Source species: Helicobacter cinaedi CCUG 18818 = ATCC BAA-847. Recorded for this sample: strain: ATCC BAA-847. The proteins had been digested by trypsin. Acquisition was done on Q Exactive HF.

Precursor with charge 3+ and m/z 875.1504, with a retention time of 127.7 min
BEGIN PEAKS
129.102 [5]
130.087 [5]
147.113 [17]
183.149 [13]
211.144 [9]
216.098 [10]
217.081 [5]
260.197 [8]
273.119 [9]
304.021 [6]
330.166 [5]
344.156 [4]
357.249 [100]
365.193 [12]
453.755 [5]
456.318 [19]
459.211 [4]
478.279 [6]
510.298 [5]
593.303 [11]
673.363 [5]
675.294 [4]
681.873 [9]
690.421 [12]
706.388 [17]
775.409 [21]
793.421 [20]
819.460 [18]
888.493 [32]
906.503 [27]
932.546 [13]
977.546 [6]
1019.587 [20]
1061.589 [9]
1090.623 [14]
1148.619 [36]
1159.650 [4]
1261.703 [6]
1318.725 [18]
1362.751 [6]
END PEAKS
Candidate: LNHLDLSILASQGISEIESFVPLK - 99%
Formula: C119H195N29O37 | Intensity explained: 96% | Organism: Helicobacter cinaedi
Assigned peaks: 357.249 = y3 | 1148.619 = y10 | 888.493 = b8-H2O | 906.503 = b8 | 775.409 = b7-H2O | 793.421 = b7 | 1019.587 = b9 | 456.318 = y4 | 1318.725 = y12 | 819.460 = y7 | 147.113 = y1 | 706.388 = b6 | 1090.623 = b10 | 183.149 = internal PL-CO | 932.546 = y8 | 690.421 = y6 | 365.193 = b3 | 593.303 = b5 | 216.098 = internal SQ | 211.144 = internal PL | 1061.589 = y9 | 681.873 = b13++ | 273.119 = internal SQG | 260.197 = y2 | 478.279 = b4 | 1261.703 = y11 | 217.081 = internal SE | 130.087 = y1-NH3 | 129.102 = y1-H2O | 673.363 = b13-NH3++ | 330.166 = internal ISE | 453.755 = b8++ | 510.298 = b9++ | 459.211 = internal SEIE | 344.156 = internal ASQG | 1159.650 = b11-H2O